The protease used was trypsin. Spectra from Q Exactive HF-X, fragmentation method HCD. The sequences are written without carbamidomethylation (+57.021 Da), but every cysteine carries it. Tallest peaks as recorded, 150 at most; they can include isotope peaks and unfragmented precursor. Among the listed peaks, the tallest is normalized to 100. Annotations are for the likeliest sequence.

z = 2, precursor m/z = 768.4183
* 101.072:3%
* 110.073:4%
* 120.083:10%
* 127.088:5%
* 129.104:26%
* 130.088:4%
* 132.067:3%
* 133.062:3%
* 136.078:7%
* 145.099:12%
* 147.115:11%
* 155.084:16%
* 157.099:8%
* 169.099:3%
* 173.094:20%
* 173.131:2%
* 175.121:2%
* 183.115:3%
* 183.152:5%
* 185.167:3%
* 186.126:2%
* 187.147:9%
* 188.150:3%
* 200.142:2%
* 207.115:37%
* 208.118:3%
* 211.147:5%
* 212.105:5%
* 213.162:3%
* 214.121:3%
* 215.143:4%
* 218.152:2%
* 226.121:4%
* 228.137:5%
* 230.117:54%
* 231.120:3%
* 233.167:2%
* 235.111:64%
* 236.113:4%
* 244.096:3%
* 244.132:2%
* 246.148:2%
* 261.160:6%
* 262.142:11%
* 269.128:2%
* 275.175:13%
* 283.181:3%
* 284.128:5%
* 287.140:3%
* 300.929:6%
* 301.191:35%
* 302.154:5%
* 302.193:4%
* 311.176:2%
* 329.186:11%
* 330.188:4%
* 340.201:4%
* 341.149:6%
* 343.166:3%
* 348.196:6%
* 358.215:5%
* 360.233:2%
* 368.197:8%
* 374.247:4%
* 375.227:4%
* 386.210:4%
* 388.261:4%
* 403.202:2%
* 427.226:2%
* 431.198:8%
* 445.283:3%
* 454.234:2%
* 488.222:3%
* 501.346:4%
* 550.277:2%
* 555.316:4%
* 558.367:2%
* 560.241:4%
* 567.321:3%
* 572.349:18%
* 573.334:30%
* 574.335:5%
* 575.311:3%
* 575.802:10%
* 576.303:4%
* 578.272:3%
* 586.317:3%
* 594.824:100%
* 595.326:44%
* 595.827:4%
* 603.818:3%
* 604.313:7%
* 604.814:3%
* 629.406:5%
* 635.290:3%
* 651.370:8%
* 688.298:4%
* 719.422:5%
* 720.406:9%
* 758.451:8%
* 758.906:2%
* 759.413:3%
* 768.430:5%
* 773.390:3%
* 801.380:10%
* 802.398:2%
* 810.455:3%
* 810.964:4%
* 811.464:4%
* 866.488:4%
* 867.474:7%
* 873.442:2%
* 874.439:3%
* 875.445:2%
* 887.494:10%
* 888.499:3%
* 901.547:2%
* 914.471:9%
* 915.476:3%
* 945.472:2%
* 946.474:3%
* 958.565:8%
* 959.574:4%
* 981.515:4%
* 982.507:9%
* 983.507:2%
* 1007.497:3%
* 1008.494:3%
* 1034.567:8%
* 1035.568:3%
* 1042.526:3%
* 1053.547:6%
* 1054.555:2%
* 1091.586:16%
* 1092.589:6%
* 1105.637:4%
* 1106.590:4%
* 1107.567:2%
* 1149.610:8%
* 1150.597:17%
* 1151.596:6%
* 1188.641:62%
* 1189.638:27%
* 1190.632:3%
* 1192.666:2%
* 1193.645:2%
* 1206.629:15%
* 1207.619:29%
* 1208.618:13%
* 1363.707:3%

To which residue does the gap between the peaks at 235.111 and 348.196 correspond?
A difference of 113.085 is observed; it matches leucine or isoleucine (L/I), residue mass 113.084.

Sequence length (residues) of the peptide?
Residues: 14.

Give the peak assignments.
147.115 = y1 +K; 218.152 = y2 +A; 275.175 = y3 +G; 388.261 = y4 +I; 501.346 = y5 +L; 629.406 = y6 +Q; 758.451 = y7 +E; 887.494 = y8 +E; 1034.567 = y9 +F; 1091.586 = y10 +G; 1188.641 = y11 +P; 594.824 = y11²⁺; 651.370 = y12²⁺ +I; 235.111 = b2 +SF; 348.196 = b3 +I; 129.104 = y1-H2O; 130.088 = y1-NH3; 200.142 = y2-H2O; 586.317 = y11-NH3²⁺; 207.115 = a2; 759.413 = p-H2O²⁺; 302.154 = internal PGF; 358.215 = internal FIP; 431.198 = internal PGFE; 560.241 = internal PGFEE; 688.298 = internal PGFEEQ; 101.072 = imm(Q); 120.083 = imm(F); 208.118 = a2 iso1; 236.113 = b2 iso1; 595.326 = y11²⁺ iso1; 595.827 = y11²⁺ iso2; 888.499 = y8 iso1; 1035.568 = y9 iso1; 1092.589 = y10 iso1; 1189.638 = y11 iso1; 1190.632 = y11 iso2

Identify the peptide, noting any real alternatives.
1. SFIPGFEEQLIGAK (99%)

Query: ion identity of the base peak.
The m/z 594.824 peak is y11²⁺, meaning the last 11 residues (PGFEEQLIGAK), charge 2+.

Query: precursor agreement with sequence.
Against the calculated m/z of 768.4088, the error is +12.3 ppm.

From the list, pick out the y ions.
y1, y2, y3, y4, y5, y6, y7, y8, y9, y10, y11 and y12.

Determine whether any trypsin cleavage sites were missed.
None present.